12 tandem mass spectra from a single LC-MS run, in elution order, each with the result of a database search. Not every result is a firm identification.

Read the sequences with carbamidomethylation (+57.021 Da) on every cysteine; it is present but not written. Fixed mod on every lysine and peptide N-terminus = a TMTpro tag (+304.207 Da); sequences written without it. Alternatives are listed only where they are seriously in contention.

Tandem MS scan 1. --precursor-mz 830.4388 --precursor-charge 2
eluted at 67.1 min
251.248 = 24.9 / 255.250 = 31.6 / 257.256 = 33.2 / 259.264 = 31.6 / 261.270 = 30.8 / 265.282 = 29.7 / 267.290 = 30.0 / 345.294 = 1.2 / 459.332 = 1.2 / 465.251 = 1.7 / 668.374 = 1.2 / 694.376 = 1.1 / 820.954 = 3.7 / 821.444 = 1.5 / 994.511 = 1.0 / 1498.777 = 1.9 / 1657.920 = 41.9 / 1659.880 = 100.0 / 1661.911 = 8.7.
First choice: CATGNALCGK
Chance of being right: 60%
Observed mass: 1658.863 Da
Labelled peaks: {"precursor+": 1659.880, "b_1+": 465.251, "precursor-H2O++": 821.444, "y_3+": 668.374}

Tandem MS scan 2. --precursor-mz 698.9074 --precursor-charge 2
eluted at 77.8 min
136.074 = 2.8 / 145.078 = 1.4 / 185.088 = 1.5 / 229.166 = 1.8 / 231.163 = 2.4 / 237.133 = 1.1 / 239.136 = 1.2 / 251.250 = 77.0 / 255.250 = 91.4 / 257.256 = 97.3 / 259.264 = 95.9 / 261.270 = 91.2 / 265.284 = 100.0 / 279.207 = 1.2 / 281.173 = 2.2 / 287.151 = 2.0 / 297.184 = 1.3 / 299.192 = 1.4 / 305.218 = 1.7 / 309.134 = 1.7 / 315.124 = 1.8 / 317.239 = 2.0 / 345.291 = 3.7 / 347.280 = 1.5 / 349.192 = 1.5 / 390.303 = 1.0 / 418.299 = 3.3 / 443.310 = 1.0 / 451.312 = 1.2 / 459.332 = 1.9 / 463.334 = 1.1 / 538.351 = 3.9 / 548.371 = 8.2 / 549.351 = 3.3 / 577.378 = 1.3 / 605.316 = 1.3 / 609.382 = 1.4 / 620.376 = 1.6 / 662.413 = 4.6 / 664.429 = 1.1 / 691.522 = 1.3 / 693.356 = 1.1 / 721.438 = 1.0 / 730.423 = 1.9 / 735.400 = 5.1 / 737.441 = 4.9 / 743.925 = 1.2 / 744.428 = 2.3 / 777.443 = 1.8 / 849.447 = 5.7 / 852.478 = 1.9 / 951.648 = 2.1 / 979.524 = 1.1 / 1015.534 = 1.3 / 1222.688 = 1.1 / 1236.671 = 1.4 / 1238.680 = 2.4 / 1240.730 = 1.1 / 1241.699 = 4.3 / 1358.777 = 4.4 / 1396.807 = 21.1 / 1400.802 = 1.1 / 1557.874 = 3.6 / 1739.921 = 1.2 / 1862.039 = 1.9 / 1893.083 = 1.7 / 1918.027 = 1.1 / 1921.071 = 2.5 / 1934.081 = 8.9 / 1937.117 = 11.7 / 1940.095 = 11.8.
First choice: IMADNPK
Chance of being right: 90%
Chemical formula: C49[13C]14H107N11[15N]4O17S
Observed mass: 1395.800 Da
Labelled peaks: {"precursor+": 1396.807, "y_2+": 548.371, "b_5+": 849.447, "b_4+": 735.400, "y_3+": 662.413, "b_1+": 418.299, "y_4+": 777.443, "b_3+": 620.376, "y_1+": 451.312, "y_6+": 979.524, "a_1+": 390.303}
Probably co-isolated: KLTEYDQASK, charge 3, m/z 699.08; its peaks: y_2+ 538.351, y_5+ 852.478, b_3+ 951.648, y_6+ 1015.534, b_6+ 1358.777, b_8+ 1557.874

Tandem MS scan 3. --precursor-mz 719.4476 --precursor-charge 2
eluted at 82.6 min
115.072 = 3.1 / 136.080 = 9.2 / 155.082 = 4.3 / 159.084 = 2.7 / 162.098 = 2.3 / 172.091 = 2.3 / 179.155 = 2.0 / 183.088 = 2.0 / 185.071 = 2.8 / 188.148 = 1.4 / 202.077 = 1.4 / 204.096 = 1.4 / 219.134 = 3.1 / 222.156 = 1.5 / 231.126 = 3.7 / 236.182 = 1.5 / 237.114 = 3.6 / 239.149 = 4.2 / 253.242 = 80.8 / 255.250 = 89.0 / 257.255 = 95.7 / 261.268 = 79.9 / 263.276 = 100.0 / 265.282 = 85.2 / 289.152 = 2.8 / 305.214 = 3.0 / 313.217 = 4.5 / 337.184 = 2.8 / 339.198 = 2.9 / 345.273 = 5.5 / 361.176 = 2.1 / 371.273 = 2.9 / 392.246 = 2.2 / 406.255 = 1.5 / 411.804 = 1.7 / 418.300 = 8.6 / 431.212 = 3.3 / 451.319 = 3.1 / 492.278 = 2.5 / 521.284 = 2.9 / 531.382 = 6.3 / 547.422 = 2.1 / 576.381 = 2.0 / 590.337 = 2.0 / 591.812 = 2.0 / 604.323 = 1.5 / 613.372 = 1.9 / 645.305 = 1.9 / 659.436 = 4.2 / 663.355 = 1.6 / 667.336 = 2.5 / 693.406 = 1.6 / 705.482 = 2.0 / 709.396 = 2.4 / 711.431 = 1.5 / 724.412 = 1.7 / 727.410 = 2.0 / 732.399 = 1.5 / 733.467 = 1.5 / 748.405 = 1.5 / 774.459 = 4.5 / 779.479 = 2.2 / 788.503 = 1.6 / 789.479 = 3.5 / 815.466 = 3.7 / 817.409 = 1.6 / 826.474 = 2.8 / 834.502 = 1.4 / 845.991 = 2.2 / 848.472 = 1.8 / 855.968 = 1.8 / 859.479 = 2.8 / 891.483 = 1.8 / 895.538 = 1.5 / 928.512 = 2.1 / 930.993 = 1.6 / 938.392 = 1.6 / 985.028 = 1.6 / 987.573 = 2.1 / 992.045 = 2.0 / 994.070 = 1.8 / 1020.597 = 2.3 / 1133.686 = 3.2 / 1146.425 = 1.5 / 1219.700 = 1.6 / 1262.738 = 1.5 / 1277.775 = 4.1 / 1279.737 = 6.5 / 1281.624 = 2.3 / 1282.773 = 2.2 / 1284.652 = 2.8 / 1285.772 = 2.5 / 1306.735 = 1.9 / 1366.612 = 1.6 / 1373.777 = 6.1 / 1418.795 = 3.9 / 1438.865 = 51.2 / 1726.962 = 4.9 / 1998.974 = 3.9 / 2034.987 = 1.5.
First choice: LLQEQAK
Chance of being right: 65%
Alternatives: LLDQVNK (10%)
Observed mass: 1436.881 Da
Labelled peaks (first sequence): {"b_1+": 418.300, "b_2+": 531.382, "b_3+": 659.436, "y_1+": 451.319, "whole tag": 305.214, "y_6+": 1020.597, "b_6+": 987.573}

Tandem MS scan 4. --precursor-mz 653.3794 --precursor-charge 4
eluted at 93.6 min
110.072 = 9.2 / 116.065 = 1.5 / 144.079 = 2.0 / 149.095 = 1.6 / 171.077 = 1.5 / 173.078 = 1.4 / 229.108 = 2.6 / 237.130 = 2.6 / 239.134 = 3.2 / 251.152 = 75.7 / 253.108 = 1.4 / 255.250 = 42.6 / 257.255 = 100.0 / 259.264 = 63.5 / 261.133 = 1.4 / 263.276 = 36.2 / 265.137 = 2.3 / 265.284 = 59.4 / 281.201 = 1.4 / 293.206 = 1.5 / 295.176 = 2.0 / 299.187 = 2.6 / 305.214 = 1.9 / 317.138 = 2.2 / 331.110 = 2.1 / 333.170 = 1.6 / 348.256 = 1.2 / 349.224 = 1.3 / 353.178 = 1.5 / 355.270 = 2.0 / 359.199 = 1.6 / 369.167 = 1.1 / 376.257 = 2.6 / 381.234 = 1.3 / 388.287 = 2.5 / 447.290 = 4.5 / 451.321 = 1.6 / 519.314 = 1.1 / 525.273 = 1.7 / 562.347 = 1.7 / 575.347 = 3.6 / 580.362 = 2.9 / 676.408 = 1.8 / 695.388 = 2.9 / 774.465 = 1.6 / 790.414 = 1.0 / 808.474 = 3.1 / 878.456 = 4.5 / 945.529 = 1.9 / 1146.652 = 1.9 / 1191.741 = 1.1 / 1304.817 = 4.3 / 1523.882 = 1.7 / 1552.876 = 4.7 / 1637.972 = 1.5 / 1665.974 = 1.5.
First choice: AAQTSDLEKIHLDEK
Chance of being right: 90%
Chemical formula: C96[13C]21H195N23[15N]6O36
Observed mass: 2609.488 Da
Labelled peaks: {"imm. H": 110.072, "b_9+": 1552.876, "b_6+": 878.456, "b_2+": 447.290, "b_3+": 575.347, "y_4+": 808.474, "y_3+": 695.388, "y_2+": 580.362, "b_1+": 376.257, "whole tag": 305.214, "y_5+": 945.529, "b_4+": 676.408, "y_2-H2O+": 562.347, "y_1+": 451.321, "b_10+": 1665.974, "a_10+": 1637.972, "a_1+": 348.256}

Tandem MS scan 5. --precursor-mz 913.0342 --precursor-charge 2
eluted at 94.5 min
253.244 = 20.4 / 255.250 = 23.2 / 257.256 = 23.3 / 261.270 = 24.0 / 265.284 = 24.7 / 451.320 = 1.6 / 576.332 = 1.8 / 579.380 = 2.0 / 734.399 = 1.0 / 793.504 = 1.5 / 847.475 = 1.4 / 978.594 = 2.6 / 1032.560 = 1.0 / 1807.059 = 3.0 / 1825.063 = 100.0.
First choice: EAAASLGQTLQK
Chance of being right: 90%
Chemical formula: C67[13C]14H139N17[15N]4O25
Source protein: Protein unc-84-like B (Sun2, G3I2J5)
Observed mass: 1824.054 Da
Labelled peaks: {"precursor+": 1825.063, "y_6+": 978.594, "y_2+": 579.380, "b_3+": 576.332, "y_1+": 451.320, "y_4+": 793.504, "b_6+": 847.475, "b_5+": 734.399, "b_8+": 1032.560}

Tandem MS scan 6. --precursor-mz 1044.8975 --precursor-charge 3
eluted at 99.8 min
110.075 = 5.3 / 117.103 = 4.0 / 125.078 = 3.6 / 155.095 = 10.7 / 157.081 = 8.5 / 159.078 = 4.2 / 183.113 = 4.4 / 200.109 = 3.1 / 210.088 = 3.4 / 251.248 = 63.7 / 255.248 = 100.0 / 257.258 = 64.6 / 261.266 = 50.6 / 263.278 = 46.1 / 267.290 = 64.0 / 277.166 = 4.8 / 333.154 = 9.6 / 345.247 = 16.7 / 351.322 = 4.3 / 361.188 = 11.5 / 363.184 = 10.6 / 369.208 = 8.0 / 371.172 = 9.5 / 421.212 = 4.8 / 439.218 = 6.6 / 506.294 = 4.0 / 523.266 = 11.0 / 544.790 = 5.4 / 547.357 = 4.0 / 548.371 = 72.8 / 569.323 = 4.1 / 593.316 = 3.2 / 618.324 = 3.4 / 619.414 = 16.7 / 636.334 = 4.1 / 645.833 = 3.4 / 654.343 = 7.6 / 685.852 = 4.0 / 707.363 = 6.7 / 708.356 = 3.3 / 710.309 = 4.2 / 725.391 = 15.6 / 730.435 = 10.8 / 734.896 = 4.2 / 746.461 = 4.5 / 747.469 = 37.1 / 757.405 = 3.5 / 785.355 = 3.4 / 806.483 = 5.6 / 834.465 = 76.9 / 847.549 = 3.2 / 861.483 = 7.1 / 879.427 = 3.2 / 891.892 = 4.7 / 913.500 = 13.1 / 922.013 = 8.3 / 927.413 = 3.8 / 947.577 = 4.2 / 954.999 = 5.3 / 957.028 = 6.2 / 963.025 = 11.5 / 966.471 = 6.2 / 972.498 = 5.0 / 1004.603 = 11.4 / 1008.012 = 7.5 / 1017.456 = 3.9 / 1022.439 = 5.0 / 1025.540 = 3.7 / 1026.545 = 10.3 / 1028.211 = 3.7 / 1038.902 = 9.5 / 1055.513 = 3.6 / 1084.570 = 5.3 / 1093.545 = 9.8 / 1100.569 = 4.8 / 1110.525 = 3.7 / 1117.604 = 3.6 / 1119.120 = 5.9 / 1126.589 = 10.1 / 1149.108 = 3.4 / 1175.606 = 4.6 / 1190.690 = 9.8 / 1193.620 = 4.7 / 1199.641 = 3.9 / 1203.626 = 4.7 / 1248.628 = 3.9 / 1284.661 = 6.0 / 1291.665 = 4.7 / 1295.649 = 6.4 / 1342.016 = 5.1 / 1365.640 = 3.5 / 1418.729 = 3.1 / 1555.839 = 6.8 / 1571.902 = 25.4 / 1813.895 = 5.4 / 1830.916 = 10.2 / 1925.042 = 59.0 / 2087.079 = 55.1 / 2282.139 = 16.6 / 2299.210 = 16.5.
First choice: SNSQIPNASSPSSPTALANGTVQAPK
Chance of being right: 90%
Chemical formula: C121[13C]14H224N34[15N]4O46
Observed mass: 3131.671 Da
Labelled peaks: {"b_5+": 834.465, "y_2+": 548.371, "y_4+": 747.469, "y_13+": 1571.902, "y_3+": 619.414, "y_21+": 2299.210, "b_6-H2O+": 913.500, "y_7+": 1004.603, "y_4-NH3+": 730.435, "b_16+": 1830.916, "precursor-H2O+++": 1038.902, "y_16++": 922.013, "y_17-NH3++": 957.028, "b_16-NH3+": 1813.895, "b_9+": 1203.626, "y_6+": 947.577, "b_2+": 506.294, "b_3+": 593.316}

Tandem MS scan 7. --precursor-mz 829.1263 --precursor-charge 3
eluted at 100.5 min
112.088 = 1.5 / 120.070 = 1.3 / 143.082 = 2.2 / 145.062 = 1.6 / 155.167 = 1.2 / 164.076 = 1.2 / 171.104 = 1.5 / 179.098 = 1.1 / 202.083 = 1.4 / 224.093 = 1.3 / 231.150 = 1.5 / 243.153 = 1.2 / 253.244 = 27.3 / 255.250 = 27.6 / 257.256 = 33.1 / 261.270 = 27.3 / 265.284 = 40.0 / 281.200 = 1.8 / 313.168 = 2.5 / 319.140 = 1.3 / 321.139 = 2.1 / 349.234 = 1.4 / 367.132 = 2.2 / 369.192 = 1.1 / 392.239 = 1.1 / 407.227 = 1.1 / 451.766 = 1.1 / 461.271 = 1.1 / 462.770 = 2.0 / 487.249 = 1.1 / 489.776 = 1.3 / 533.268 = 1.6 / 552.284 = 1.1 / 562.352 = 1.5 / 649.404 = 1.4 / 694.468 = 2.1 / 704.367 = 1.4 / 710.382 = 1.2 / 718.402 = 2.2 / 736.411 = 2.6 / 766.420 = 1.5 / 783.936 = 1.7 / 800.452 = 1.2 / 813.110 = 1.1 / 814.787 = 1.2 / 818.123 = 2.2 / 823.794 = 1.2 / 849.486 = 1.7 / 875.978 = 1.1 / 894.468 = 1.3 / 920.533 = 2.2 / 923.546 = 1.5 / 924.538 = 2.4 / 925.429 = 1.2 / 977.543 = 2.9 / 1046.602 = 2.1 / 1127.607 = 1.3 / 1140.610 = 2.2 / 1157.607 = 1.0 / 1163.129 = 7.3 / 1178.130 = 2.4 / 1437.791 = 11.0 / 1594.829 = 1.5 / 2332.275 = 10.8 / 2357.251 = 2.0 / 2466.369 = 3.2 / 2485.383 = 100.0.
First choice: SGLSSLAGAPSLTDTESKR
Chance of being right: 90%
Chemical formula: C93[13C]14H183N25[15N]4O37
Observed mass: 2484.357 Da
Labelled peaks: {"y_10+": 1437.791, "b_8+": 977.543, "b_5+": 736.411, "y_5+": 924.538, "y_7+": 1140.610, "b_5-H2O+": 718.402, "b_7+": 920.533, "y_5++": 462.770, "b_6+": 849.486, "b_3+": 562.352, "y_10-H2O++": 710.382, "b_1+": 392.239}

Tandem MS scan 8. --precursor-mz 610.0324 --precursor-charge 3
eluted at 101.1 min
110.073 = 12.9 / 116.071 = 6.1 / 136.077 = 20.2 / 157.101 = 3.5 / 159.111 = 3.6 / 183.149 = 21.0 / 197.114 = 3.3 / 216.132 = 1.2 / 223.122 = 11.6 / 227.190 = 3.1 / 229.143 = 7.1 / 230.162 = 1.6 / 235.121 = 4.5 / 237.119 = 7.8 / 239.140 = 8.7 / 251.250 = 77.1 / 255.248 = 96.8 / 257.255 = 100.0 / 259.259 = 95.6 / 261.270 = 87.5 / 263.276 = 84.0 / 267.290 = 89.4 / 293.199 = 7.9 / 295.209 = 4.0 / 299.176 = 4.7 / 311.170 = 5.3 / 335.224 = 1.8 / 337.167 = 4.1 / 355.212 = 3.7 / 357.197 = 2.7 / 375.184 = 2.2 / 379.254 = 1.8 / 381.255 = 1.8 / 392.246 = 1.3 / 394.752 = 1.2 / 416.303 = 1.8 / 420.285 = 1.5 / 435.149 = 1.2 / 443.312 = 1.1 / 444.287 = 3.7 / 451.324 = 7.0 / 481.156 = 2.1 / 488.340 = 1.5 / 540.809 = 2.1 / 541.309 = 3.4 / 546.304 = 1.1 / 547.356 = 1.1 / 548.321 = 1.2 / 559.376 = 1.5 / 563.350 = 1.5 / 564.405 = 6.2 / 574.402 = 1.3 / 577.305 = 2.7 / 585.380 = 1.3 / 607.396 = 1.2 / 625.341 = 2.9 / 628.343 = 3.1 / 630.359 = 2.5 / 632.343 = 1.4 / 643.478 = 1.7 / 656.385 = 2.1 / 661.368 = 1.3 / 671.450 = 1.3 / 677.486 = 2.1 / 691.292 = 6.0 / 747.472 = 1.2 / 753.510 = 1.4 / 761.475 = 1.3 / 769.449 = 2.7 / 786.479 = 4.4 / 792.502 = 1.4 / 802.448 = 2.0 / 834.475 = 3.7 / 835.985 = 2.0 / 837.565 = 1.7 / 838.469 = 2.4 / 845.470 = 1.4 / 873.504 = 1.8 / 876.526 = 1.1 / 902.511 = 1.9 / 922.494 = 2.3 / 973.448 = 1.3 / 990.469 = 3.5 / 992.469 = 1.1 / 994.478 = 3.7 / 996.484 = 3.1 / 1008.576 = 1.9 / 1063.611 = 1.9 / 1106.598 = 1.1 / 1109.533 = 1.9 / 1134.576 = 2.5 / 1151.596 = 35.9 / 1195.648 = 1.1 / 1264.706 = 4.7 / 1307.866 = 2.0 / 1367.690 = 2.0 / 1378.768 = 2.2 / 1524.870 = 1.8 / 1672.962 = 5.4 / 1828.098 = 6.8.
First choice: RPIDSYDILK
Chance of being right: 90%
Chemical formula: C71[13C]14H140N16[15N]4O23
Observed mass: 1827.075 Da
Labelled peaks: {"b_7+": 1151.596, "imm. Y": 136.077, "y_1+": 451.324, "y_2+": 564.405, "b_8+": 1264.706, "b_4+": 786.479, "b_4-NH3+": 769.449, "b_7-NH3+": 1134.576, "y_3+": 677.486, "b_5+": 873.504, "y_4+": 792.502, "b_3+": 671.450}

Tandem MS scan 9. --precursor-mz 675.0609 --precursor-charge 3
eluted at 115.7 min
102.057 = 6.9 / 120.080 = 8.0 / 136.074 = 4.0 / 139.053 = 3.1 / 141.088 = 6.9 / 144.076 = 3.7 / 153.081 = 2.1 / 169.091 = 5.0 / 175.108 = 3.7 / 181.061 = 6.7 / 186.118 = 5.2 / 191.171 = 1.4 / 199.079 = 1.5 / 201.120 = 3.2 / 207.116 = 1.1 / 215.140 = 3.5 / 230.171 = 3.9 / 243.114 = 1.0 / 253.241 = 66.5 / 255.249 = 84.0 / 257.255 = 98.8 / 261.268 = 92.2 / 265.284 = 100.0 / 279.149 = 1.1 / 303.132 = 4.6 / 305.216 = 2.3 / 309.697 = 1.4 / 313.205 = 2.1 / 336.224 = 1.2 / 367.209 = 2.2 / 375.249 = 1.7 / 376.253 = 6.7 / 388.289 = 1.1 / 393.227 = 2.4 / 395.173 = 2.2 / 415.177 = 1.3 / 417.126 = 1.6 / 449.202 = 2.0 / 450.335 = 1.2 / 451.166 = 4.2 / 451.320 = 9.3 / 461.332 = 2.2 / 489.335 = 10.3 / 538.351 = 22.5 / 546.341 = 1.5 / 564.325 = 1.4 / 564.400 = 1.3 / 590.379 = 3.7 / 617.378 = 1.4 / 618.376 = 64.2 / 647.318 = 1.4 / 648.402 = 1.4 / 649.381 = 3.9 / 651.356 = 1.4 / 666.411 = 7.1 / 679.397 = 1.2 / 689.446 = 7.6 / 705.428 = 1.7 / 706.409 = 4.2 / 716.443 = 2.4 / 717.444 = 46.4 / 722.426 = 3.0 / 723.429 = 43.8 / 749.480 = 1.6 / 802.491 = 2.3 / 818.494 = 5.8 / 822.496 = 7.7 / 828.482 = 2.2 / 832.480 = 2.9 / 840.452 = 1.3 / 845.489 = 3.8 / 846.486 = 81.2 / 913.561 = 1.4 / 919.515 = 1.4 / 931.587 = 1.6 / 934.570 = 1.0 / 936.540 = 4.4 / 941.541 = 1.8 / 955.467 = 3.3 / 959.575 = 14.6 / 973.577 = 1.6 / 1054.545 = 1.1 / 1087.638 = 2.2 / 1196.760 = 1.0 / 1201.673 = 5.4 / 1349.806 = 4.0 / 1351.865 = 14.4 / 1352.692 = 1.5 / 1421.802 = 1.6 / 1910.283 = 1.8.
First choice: ALEVELQNVGQSK
Chance of being right: 99%
Chemical formula: C76[13C]14H153N19[15N]4O28
Observed mass: 2022.161 Da
Labelled peaks: {"b_5+": 846.486, "b_3+": 618.376, "b_4+": 717.444, "y_4+": 723.429, "y_2+": 538.351, "b_6+": 959.575, "b_2+": 489.335, "y_1+": 451.320, "y_5+": 822.496, "a_4+": 689.446, "y_3+": 666.411, "b_1+": 376.253, "a_5+": 818.494, "b_8+": 1201.673, "y_6+": 936.540, "y_4-NH3+": 706.409, "y_3-NH3+": 649.381, "a_3+": 590.379, "whole tag": 305.216, "b_5-H2O+": 828.482, "b_7+": 1087.638, "y_4-H2O+": 705.428, "y_6-NH3+": 919.515, "y_3-H2O+": 648.402}

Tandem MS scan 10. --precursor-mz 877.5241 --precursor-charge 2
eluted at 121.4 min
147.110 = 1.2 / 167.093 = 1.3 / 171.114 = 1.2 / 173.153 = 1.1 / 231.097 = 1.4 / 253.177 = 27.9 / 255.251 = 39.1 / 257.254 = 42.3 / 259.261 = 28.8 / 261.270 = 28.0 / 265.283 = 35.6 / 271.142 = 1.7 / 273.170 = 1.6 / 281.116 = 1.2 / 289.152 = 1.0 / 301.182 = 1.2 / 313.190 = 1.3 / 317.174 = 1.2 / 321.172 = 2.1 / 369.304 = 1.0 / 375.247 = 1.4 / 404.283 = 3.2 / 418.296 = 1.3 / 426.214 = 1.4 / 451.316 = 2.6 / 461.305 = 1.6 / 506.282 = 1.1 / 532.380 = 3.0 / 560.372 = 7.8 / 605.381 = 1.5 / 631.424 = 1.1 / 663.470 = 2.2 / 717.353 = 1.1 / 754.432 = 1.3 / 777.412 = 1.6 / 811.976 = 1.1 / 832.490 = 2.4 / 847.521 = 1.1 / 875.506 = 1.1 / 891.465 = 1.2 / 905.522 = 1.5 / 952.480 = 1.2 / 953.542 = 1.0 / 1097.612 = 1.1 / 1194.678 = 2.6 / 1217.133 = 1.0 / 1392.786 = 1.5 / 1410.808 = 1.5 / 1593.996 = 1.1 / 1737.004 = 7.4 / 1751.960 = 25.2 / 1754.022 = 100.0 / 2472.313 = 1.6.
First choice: VGVPSTMDLVK
Chance of being right: 90%
Chemical formula: C66[13C]14H138N14[15N]4O22S
Observed mass: 1753.034 Da
Labelled peaks: {"b_3+": 560.372, "b_1+": 404.283, "a_3+": 532.380, "y_1+": 451.316, "y_8+": 1194.678, "y_3+": 663.470, "b_2+": 461.305, "y_7+": 1097.612}

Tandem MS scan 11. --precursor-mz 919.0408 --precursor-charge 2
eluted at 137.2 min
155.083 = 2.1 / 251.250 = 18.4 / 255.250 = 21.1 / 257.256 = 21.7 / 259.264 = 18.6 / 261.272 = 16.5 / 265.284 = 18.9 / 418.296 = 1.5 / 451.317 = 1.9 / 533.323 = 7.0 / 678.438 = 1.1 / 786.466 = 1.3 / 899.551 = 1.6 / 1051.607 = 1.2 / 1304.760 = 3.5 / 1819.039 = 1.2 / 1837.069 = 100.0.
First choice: LDPGVIMEQVK
Chance of being right: 90%
Chemical formula: C70[13C]14H143N15[15N]4O23S
Source protein: Mitochondrial import inner membrane translocase subunit (Timm13, A0A3L7HHK7)
Observed mass: 1836.067 Da
Labelled peaks: {"precursor+": 1837.069, "b_2+": 533.323, "y_9+": 1304.760, "y_1+": 451.317, "b_6+": 899.551, "b_1+": 418.296, "b_5+": 786.466, "y_6+": 1051.607, "y_3+": 678.438}

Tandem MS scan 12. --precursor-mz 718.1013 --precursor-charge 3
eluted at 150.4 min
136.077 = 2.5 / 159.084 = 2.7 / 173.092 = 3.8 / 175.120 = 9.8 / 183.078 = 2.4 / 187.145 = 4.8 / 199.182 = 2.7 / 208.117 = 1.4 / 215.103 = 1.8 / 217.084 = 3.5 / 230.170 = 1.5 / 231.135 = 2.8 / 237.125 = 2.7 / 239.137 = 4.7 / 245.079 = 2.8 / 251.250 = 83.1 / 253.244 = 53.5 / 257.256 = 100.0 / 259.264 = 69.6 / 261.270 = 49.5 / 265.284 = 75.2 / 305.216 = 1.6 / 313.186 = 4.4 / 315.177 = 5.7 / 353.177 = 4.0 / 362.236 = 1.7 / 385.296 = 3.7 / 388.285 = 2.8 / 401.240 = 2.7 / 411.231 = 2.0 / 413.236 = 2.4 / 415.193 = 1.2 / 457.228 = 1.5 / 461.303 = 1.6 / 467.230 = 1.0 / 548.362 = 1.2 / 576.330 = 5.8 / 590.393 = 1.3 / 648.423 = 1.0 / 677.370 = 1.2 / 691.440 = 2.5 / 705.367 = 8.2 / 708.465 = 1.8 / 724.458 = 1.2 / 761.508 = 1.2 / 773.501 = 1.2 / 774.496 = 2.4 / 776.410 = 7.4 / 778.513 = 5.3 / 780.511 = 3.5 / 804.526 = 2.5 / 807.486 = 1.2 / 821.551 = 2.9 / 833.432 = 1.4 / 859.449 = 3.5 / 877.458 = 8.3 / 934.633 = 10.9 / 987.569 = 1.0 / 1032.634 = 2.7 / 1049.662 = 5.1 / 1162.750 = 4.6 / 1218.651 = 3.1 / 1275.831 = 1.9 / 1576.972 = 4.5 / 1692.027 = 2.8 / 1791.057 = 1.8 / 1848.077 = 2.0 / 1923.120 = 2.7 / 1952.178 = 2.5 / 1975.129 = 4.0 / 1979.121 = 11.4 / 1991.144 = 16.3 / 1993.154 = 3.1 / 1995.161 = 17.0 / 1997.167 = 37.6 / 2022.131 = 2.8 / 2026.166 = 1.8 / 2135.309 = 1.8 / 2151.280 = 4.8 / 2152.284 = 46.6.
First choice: GVDEATIIDILTKR
Chance of being right: 90%
Chemical formula: C83[13C]14H168N20[15N]4O29
Observed mass: 2151.282 Da
Labelled peaks: {"precursor+": 2152.284, "y_5+": 934.633, "y_1+": 175.120, "b_6+": 877.458, "b_4+": 705.367, "b_5+": 776.410, "b_3+": 576.330, "y_6+": 1049.662, "y_7+": 1162.750, "y_11+": 1576.972, "b_6-H2O+": 859.449, "b_9+": 1218.651, "y_4+": 821.551, "y_6-NH3+": 1032.634, "y_3-NH3+": 691.440, "y_4-NH3+": 804.526, "y_8+": 1275.831, "y_13+": 1791.057, "y_3+": 708.465, "b_1+": 362.236, "b_2+": 461.303, "whole tag": 305.216, "y_2-NH3+": 590.393, "y_10++": 724.458}

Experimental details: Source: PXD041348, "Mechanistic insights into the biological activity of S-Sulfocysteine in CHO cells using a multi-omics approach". The sample under study is from Cricetulus griseus. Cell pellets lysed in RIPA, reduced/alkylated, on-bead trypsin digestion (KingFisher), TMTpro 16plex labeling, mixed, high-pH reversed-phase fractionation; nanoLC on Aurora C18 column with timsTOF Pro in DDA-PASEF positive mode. The sample: run type: fraction series; strain: CHO-K1 GS; material: cells; extract: tryptic peptides, high pH reversed-phase fraction; fraction: fraction 3. Peptides were produced with trypsin as the protease. Mass spectrometer used: timsTOF Pro.